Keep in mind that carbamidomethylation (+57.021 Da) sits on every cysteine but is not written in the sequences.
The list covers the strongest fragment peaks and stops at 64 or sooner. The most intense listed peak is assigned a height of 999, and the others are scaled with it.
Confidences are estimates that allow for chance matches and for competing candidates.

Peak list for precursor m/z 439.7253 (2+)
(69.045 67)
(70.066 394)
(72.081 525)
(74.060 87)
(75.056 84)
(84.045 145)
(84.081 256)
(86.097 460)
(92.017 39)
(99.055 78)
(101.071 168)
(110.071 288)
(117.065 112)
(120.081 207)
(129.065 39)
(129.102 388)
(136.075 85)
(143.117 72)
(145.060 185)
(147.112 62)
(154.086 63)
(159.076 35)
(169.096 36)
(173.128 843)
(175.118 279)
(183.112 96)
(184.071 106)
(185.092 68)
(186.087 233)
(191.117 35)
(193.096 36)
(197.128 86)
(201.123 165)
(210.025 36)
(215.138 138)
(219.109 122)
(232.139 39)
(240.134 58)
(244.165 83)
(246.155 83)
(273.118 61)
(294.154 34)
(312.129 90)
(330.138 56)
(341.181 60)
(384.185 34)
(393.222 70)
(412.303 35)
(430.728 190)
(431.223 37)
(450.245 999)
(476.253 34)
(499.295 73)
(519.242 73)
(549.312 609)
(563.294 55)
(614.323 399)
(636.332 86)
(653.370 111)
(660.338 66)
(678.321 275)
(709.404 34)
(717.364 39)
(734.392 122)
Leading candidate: GSGQVGFAR
Match confidence: probable
Mods: none | Chemical formula: C37H59N13O12 | Theoretical neutral mass: 877.4406 Da | Matched intensity: 39% | Order not shown by the fragments: G1-S2, G3-Q4
Interpreted peaks: 72.081 is imm V | 84.045 is imm Q-NH3 | 101.071 is imm Q | 117.065 is a_2 | 120.081 is imm F | 145.060 is b_2 | 175.118 is y_1 | 184.071 is b_3-H2O | 246.155 is y_2 | 273.118 is internal-SGQ | 312.129 is b_4-H2O | 330.138 is b_4 | 393.222 is y_3 | 450.245 is y_4 | 549.312 is y_5 | 660.338 is y_6-NH3 | 717.364 is y_7-NH3 | 734.392 is y_7

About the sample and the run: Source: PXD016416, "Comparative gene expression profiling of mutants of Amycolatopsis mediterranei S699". Sample from Amycolatopsis mediterranei S699. Sample details: material: cells. Protease used: trypsin. Mass spectrometer used: Q Exactive.